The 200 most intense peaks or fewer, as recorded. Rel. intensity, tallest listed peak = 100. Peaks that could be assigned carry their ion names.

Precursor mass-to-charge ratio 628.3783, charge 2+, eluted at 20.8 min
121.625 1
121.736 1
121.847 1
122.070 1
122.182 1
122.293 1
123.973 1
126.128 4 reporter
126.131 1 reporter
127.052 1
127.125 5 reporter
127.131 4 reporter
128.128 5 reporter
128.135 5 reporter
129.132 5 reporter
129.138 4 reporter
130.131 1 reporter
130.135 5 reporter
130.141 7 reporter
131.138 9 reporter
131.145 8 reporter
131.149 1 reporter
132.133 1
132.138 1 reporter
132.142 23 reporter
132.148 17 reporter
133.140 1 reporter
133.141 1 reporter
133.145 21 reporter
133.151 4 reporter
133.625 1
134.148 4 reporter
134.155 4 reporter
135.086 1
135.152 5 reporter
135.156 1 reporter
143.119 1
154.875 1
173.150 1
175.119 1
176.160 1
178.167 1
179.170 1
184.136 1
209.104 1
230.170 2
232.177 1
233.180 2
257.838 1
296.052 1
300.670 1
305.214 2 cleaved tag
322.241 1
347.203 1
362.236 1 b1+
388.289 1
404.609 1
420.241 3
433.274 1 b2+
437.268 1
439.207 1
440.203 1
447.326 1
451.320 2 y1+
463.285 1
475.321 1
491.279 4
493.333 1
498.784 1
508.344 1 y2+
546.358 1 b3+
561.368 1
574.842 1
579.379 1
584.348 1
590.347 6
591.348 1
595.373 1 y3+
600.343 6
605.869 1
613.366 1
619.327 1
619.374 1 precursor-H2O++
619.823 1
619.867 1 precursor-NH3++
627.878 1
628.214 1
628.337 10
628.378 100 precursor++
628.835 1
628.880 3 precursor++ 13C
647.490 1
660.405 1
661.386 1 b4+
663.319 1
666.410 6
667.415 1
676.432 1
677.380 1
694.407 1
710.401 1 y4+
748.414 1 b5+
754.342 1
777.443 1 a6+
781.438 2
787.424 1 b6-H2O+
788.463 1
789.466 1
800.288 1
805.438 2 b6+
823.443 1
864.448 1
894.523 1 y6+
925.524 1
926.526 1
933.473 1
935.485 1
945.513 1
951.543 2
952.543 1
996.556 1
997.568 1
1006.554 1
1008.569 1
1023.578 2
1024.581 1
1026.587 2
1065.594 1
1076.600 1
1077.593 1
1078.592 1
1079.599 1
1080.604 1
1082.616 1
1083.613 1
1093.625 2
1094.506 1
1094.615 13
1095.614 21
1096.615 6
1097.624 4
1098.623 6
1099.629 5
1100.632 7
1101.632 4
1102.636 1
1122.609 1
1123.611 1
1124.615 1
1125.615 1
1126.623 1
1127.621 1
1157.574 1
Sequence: [TMTpro]-GALDSGK[TMTpro] (prob. 0.90)
Share of listed intensity explained: 64%; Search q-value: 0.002; Protein: BCL-6 corepressor-like protein 1 (Bcorl1, A2AQH4); Position in protein: 1165-1171; Residues whose order the peaks leave open: none

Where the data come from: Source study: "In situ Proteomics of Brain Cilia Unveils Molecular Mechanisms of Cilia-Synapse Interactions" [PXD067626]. The specimen is from Mus musculus. Sample details: extract: streptavidin-enriched biotinylated proteins; fraction: fraction 5. Digestion enzyme: trypsin. Note that fragmentation was by HCD.